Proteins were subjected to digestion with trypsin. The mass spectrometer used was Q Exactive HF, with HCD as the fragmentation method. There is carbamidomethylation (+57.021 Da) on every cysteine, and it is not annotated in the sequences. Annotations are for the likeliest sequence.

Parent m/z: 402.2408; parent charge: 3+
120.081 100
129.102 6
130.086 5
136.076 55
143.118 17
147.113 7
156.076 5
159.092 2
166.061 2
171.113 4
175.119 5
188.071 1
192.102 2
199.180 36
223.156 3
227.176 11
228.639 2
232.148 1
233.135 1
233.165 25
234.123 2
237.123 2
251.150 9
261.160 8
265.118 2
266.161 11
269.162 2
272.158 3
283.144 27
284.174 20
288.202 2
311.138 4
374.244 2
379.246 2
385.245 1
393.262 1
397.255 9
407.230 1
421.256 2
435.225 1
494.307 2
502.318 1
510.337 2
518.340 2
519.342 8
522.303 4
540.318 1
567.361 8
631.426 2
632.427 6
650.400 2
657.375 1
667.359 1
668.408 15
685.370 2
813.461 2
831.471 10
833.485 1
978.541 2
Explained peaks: 120.081 imm F | 136.076 imm Y | 199.180 a2 | 283.144 int FY-CO | 233.165 int LF-CO | 284.174 y2 | 143.118 int GI-CO | 668.408 y6 | 227.176 b2 | 266.161 y2-H2O | 831.471 y7 | 397.255 y3 | 251.150 int LH | 567.361 y5 | 261.160 int LF | 147.113 y1 | 129.102 y1-H2O | 130.086 y1-NH3 | 311.138 int FY | 171.113 int GI | 272.158 int TGI | 223.156 int LH-CO | 237.123 int YT-CO | 265.118 int YT | 978.541 y8 | 813.461 y7-H2O | 510.337 y4 | 650.400 y6-H2O | 379.246 y3-H2O | 374.244 b3 | 421.256 int GILH | 435.225 int YTGI | 385.245 int TGIL | 407.230 y7-H2O(2+)
Rank 1: ILFYTGILHK (prob. 0.99)
Monoisotopic mass: 1203.7016 Da; Mass error: -0.8 ppm; Intensity explained: 87%; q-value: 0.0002